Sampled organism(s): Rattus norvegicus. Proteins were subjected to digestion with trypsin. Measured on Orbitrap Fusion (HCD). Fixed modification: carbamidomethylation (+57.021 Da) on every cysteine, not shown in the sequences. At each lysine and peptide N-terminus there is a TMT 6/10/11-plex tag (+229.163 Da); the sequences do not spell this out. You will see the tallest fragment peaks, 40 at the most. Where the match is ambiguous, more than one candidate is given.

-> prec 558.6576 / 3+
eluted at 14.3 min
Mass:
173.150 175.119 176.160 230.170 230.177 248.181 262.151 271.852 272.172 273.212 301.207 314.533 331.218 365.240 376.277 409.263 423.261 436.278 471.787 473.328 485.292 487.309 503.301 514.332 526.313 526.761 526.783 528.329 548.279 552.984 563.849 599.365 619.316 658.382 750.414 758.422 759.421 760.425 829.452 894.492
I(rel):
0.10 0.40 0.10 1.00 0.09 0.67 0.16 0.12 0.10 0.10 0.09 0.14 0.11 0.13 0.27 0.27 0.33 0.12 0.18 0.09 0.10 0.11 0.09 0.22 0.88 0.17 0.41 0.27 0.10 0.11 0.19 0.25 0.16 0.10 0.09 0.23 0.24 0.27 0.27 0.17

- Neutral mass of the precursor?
  Neutral mass: 1672.951 Da; formula: (m/z − 1.00728) × 3.

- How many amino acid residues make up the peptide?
  The peptide has 11 residues.

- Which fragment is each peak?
  175.12 y1
548.28 y5
619.32 y6
829.45 y8
658.38 y10²⁺
423.26 b3²⁺
471.79 b4²⁺
528.33 b5²⁺
563.85 b6²⁺
599.37 b7²⁺
331.22 a1
552.98 prec-NH3³⁺
230.17 intact tag

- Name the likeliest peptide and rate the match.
  1) EKEPIAASTNR, near certain, 99%

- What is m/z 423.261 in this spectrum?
  m/z: 423.261 | Ion: b3²⁺ | Description: the first 3 residues (EKE), charge 2+

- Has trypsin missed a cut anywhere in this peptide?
  1 (after K2).